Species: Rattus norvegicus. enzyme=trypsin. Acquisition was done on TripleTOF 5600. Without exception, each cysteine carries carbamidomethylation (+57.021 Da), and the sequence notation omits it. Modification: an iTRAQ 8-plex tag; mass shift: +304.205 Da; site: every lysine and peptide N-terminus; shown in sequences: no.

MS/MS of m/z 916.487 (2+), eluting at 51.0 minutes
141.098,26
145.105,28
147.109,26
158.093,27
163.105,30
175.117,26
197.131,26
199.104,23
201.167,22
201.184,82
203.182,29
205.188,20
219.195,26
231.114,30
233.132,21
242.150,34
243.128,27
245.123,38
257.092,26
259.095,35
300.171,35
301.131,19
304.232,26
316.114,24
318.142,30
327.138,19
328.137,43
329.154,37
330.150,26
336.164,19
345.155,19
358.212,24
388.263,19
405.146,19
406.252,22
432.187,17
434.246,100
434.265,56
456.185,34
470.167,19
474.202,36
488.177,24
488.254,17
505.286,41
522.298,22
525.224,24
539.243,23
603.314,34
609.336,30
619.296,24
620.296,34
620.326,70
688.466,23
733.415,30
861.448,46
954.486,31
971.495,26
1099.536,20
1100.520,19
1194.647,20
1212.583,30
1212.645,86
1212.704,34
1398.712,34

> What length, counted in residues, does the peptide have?
The peptide has 13 residues.

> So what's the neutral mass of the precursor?
Applying (m/z − 1.00728) × 2 yields 1830.959 Da.

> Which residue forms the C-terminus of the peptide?
R (arginine).

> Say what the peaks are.
y1 175.117; y4 522.298; y5 609.336; y8 971.495; y9 1099.536; y10 1212.645; y12 1398.712; b2 505.286; b3 620.326; b4 733.415; b5 861.448; y1-NH3 158.093; y2-NH3 245.123; y3-NH3 358.212; y8-NH3 954.486; y10-H2O 1194.647

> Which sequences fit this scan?
EADIQNFTSFISR
Assignment confidence: 0.99